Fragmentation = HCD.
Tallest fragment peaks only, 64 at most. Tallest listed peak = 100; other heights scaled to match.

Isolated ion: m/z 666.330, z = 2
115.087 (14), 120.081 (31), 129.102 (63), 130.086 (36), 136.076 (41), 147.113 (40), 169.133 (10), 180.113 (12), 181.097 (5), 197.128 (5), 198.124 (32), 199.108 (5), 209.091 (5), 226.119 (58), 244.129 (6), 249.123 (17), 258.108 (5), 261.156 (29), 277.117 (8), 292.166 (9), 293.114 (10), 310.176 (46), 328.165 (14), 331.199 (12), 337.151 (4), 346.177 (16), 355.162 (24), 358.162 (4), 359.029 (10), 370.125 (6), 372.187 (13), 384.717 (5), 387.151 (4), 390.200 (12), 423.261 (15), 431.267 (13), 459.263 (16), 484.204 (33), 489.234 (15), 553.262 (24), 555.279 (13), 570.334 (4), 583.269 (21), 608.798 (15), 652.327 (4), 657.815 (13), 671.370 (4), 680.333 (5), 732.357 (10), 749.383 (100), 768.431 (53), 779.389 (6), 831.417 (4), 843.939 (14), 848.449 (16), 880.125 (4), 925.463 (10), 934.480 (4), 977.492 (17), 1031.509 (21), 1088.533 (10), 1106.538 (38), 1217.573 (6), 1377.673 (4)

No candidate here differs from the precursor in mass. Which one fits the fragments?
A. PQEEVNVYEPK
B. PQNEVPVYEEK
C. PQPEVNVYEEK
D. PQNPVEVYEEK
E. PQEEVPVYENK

(E)

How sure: high
Fragment matches:
  129.102 y1-H2O
  130.086 y1-NH3
  136.076 imm(Y)
  147.113 y1
  169.133 internal VP-CO
  197.128 internal VP
  198.124 a2
  209.091 b2-NH3
  226.119 b2
  244.129 y2-NH3
  258.108 internal QE
  261.156 y2
  293.114 internal YE
  337.151 b3-H2O
  355.162 b3
  358.162 internal EEV
  372.187 y3-H2O
  387.151 internal QEE
  390.200 y3
  459.263 internal VPVY
  484.204 b4
  489.234 internal PVYE
  553.262 y4
  555.279 a5
  583.269 b5
  608.798 y10-H2O++
  652.327 y5
  657.815 p-NH3++
  680.333 b6
  732.357 y6-NH3
  749.383 y6
  779.389 b7
  831.417 y7-NH3
  848.449 y7
  977.492 y8
  1088.533 y9-H2O
  1106.538 y9
  1217.573 y10-NH3